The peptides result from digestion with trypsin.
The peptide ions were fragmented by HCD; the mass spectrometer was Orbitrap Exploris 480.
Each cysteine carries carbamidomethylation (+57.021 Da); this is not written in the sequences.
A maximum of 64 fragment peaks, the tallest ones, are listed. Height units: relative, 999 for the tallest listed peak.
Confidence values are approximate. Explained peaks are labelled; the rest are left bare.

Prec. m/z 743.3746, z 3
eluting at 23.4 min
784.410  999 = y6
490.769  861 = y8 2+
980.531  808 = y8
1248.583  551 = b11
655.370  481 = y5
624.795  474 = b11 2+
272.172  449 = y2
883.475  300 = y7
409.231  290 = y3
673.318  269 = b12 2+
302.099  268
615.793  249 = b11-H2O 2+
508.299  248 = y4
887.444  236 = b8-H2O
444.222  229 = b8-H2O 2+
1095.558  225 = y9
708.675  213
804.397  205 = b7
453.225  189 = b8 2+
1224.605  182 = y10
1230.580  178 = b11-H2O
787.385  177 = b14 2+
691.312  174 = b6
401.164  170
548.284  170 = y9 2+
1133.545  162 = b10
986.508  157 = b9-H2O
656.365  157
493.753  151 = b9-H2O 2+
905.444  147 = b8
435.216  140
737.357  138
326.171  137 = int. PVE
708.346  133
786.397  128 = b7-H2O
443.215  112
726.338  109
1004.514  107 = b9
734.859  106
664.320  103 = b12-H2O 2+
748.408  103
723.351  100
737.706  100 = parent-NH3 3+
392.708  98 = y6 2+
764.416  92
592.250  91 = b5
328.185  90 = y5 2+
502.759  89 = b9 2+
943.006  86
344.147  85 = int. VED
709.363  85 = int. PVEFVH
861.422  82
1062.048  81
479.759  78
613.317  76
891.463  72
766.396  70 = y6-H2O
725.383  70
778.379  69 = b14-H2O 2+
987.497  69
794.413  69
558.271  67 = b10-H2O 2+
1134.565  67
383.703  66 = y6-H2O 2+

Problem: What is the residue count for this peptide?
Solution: 19 residues in total.

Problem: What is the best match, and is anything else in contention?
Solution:
#1 ETSHHVLTVEDPVEFVHPR | 99%

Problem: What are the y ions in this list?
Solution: y2, y3, y4, y5, y6, y7, y8, y9 and y10.

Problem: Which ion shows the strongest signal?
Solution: The peak at m/z 784.410 comes from y6, that is, the last 6 residues (EFVHPR), charge 1+.

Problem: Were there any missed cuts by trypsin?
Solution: Zero.